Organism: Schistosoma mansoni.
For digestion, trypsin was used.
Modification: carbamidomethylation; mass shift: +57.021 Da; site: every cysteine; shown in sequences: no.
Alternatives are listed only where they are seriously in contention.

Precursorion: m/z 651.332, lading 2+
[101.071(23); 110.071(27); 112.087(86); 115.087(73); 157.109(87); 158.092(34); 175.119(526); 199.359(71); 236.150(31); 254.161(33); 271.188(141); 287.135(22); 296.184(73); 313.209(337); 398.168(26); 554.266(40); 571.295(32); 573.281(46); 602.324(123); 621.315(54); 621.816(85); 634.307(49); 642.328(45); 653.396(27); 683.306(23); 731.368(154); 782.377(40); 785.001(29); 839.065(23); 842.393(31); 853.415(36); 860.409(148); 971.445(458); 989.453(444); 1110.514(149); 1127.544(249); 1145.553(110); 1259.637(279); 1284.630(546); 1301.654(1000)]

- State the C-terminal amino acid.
  Residue: arginine (R).

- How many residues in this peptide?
  The peptide has 10 residues.

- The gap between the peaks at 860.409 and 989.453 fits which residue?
  The interval measures 129.044 and matches glutamate (E), residue mass 129.043.

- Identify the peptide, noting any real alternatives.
  RREEEVAQER
Posterior probability: 99%
Runners-up: none found

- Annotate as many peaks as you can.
  1301.654 -> precursor | 175.119 -> y1 | 971.445 -> y8-H2O | 989.453 -> y8 | 313.209 -> b2 | 1127.544 -> b9 | 731.368 -> y6 | 1110.514 -> b9-NH3 | 860.409 -> y7 | 602.324 -> y5 | 1145.553 -> y9 | 157.109 -> y1-H2O | 112.087 -> imm(R-NH3) | 296.184 -> b2-NH3 | 573.281 -> y9²⁺ | 642.328 -> precursor-H2O²⁺ | 782.377 -> b6-NH3 | 554.266 -> b4-NH3 | 853.415 -> b7-NH3 | 158.092 -> y1-NH3 | 571.295 -> b4 | 842.393 -> y7-H2O | 683.306 -> b5-NH3 | 101.071 -> imm(Q) | 287.135 -> y2-NH3

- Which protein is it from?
  Putative troponin I (A0A3Q0KCV6), residues 35 to 44 (shared; other genes: 1).

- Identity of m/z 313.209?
  m/z 313.209 is identified as b2, representing the first 2 residues (RR), charge 1+.